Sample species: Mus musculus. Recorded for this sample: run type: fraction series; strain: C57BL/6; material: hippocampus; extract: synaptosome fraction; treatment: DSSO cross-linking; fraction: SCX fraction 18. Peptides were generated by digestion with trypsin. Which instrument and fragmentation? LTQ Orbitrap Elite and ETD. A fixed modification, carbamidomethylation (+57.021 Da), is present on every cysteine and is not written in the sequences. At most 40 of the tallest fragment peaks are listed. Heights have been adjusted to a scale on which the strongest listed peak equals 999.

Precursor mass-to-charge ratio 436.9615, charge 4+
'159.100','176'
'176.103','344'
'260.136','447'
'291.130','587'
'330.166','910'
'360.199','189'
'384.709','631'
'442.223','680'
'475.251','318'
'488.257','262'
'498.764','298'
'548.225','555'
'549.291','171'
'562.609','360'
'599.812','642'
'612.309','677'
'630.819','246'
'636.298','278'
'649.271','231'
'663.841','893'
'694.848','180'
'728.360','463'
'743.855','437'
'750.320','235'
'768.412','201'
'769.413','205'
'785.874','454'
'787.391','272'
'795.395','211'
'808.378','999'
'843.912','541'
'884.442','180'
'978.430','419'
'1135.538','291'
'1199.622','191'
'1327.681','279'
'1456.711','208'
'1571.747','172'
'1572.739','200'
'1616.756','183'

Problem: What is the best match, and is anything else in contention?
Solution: SADALHRDLTTQCEK [0.99]

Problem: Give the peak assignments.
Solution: 176.10 (c2); 260.14 (z2); 291.13 (c3); 384.71 (c7(2+)); 442.22 (c8(2+)); 475.25 (c5); 498.76 (c9(2+)); 548.23 (z4); 549.29 (c10(2+)); 599.81 (c11(2+)); 612.31 (c6); 636.30 (z10(2+)); 649.27 (z5); 663.84 (c12(2+)); 728.36 (z12(2+)); 743.86 (c13(2+)); 750.32 (z6); 768.41 (c7); 785.87 (z13(2+)); 808.38 (c14(2+)); 978.43 (z8); 1135.54 (z9+H); 1456.71 (z12+H); 1571.75 (z13+H); 1572.74 (z13+H 13C)